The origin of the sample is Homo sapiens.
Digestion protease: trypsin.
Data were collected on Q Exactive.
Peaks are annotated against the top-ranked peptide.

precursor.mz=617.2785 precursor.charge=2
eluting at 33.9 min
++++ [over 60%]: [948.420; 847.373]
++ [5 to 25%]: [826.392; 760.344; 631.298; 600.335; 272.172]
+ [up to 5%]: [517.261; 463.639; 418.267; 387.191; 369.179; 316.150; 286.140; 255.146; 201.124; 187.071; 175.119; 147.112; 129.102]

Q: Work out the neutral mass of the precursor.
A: 1232.542 Da [(m/z − 1.00728) × 2].

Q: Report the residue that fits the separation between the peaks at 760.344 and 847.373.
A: The distance between the peaks is 87.029, which fits the residue mass of serine (S), 87.032.

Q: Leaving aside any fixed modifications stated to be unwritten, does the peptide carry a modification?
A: Yes, the peptide has deamidation on N2.

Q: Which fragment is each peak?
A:
* 175.119 = y1
* 187.071 = b2
* 201.124 = VT internal
* 255.146 = y2-NH3
* 272.172 = y2
* 286.140 = b3
* 316.150 = y5²⁺
* 369.179 = b4-H2O
* 387.191 = b4
* 517.261 = y4
* 631.298 = y5
* 760.344 = y6
* 847.373 = y7
* 948.420 = y8

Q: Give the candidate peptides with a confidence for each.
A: {"AN[Deamidated]VTSENNMPR": "98%"}